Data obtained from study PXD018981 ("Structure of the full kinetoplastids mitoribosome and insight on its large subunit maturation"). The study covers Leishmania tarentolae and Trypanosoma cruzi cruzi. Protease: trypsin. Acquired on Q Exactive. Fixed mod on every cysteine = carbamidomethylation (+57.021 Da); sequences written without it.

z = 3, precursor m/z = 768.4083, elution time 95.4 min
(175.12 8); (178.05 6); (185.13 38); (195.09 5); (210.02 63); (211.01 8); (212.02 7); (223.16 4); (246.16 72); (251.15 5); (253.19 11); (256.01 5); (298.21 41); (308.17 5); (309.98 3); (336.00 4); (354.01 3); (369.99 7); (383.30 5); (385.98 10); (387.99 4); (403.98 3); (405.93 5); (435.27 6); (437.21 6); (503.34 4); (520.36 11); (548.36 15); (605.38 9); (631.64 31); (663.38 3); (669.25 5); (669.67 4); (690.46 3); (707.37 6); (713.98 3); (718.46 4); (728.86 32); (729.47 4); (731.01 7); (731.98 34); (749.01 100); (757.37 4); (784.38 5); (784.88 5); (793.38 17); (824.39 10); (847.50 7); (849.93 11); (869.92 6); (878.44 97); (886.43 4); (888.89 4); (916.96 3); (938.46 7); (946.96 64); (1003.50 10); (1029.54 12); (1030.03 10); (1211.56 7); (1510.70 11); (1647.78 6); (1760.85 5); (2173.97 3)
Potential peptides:
1. IALLHGLEPVANETAQERDAR - 0.90
Chemical formula: C98H163N31O33; Calculated mass: 2302.2030 Da; Precursor mass error: +0.0 ppm; Bonds covered: 9 of 20; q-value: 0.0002; Order taken from the database: I1-A2, P9-D19
Assignments: 175.12 y1+; 185.13 b2+; 195.09 int. HG; 223.16 int. LH-CO; 246.16 y2+; 251.15 int. LH; 298.21 b3+; 308.17 int. LHG; 435.27 int. ALLH; 437.21 int. HGLE; 520.36 a5+; 548.36 b5+; 605.38 b6+; 690.46 a7+; 718.46 b7+; 728.86 y13++; 757.37 y6-NH3+; 784.38 y14-H2O++; 784.88 y14-NH3++; 793.38 y14++; 847.50 b8+; 849.93 y15++; 869.92 y16-NH3++; 878.44 y16++; 938.46 y17-NH3++; 946.96 y17++; 1003.50 y18++; 1029.54 b19++